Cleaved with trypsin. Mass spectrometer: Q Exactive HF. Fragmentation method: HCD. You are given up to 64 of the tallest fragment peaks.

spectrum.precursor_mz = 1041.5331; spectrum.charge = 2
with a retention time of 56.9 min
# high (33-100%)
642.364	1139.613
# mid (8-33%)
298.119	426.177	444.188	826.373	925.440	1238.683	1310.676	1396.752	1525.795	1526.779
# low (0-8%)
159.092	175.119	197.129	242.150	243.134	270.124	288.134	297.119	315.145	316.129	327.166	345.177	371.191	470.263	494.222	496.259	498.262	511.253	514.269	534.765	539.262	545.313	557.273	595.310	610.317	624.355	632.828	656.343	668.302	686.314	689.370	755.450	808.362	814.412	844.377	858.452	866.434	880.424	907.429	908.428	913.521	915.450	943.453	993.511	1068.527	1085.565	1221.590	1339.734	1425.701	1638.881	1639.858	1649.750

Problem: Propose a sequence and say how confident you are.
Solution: EWQLEGTVPESALPPGMLK 99%

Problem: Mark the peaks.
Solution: y6 (642.364), y11 (1139.613), b3-H2O (426.177), y14 (1396.752), b3 (444.188), b2-H2O (298.119), y15 (1525.795), b8-H2O (925.440), b7-H2O (826.373), y12 (1238.683), b4 (557.273), b4-H2O (539.262), int WQ (315.145), y7 (755.450), y5 (545.313), b2 (316.129), b5 (686.314), int PPGML (496.259), y9 (913.521), y16 (1638.881), y13 (1339.734), b5-H2O (668.302), a2 (288.134), int QLE (371.191), b8 (943.453), b7 (844.377), int QL (242.150), Imm-W (159.092), int VP (197.129), int LE (243.134), int PESALP (595.310)

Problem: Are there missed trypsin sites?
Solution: None were missed.

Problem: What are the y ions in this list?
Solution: y5, y6, y7, y9, y11, y12, y13, y14, y15 and y16.

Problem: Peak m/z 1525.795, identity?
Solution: Peak at m/z 1525.795, assigned y15: the last 15 residues (EGTVPESALPPGMLK), charge 1+.

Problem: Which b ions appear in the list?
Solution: b2, b3, b4, b5, b7 and b8.